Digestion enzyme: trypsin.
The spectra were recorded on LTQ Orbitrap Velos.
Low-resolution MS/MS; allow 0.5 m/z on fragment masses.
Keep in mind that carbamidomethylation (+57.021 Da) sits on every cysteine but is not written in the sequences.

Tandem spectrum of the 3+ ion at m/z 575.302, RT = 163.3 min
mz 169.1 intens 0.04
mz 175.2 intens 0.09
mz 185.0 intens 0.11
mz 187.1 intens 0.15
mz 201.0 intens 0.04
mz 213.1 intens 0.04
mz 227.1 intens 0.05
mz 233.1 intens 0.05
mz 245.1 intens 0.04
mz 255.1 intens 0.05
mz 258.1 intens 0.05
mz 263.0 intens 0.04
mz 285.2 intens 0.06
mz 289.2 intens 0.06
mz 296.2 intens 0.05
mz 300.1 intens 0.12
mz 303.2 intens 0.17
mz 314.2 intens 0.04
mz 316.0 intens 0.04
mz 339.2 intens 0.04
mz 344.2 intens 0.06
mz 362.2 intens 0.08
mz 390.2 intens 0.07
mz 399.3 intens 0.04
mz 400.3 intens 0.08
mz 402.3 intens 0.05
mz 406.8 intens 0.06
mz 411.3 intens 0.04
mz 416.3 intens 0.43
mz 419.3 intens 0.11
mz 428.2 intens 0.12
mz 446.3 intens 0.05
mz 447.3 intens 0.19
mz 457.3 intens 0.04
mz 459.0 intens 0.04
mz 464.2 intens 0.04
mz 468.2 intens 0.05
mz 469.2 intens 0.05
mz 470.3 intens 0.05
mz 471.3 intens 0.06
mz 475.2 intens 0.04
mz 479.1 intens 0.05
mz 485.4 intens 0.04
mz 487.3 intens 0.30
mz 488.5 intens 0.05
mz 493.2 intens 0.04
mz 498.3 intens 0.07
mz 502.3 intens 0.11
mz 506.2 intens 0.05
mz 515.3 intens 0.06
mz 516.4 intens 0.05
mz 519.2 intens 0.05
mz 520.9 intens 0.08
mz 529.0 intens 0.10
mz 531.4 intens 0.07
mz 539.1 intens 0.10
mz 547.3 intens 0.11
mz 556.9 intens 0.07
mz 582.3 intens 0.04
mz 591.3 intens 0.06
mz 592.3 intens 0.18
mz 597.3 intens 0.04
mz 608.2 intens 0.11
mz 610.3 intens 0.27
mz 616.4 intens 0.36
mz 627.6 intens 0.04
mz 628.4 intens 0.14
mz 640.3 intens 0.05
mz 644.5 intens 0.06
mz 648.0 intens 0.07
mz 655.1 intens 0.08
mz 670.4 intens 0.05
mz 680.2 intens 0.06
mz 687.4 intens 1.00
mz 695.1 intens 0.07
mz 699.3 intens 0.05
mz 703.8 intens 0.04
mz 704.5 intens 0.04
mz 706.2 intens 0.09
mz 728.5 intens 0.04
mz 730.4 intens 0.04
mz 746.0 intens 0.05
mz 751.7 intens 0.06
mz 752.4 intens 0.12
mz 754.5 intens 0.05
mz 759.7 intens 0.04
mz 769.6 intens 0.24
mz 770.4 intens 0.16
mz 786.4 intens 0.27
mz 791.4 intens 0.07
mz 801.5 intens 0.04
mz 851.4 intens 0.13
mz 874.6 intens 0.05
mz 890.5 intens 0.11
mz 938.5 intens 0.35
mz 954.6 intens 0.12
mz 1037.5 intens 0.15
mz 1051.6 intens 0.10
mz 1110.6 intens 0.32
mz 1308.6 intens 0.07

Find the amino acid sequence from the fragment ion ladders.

The precursor appears at m/z 575.302 with charge 3+; its neutral mass is 1722.884 Da.

y ladder from the C-terminus, baseline water + proton = 19.018:
y1 175.2: +156.2 = R
y2 303.2: +128.0 = K/Q
y3 416.3: +113.1 = L/I
y4 487.3: +71.0 = A
y5 616.4: +129.1 = E
y6 687.4: +71.0 = A
y7 786.4: +99.0 = V
y9 954.6: +168.2 = a gap consistent with A + P
Remainder from the last y ion to MH+: 769.3 = unidentified residues

b series, read from the N-terminus, starting from a proton (1.007):
b ion 187.1: +186.1 = a gap consistent with W, or A + D, or E + G, or S + V
b ion 300.1: +113.0 = L/I
b ion 447.3: +147.2 = F
b ion 938.5: +491.2 = unidentified residues
b ion 1037.5: +99.0 = V
b ion 1308.6: +271.1 = a gap consistent with D + R
From the final b ion to the whole peptide (MH+ minus water): 397.3 = unidentified residues

From b 447.3, y 954.6 and the neutral mass: 323.0 = a gap consistent with C(+57.02) + Y, or H + W

So far the sequence reads (186.1 Da)LF(323.0 Da)(168.2 Da)VAEAL(K/Q)R, with masses in place of the unread parts. Read L as L or I.

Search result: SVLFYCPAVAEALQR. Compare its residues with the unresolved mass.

The gap of 186.1 is SV, calculated 186.100.
The gap of 323.0 is YC(+57.02), calculated 323.094.
The gap of 168.2 is PA, calculated 168.090.
Peptide mass: 1722.876 Da (calculated).

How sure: 0.99
Assignments:
687.4,y6
416.3,y3
616.4,y5
938.5,b8
487.3,y4
610.3,b5 or b11-H2O²⁺
786.4,y7
769.6,y13²⁺
447.3,b4
592.3,b5-H2O
303.2,y2
187.1,b2
1037.5,b9
752.4,b6-H2O
300.1,b3
954.6,y9
419.3,a4
175.2,y1
655.1,b12²⁺
1308.6,b12
344.2,y6²⁺
519.2,b9²⁺
670.4,y6-NH3
399.3,y3-NH3
169.1,b2-H2O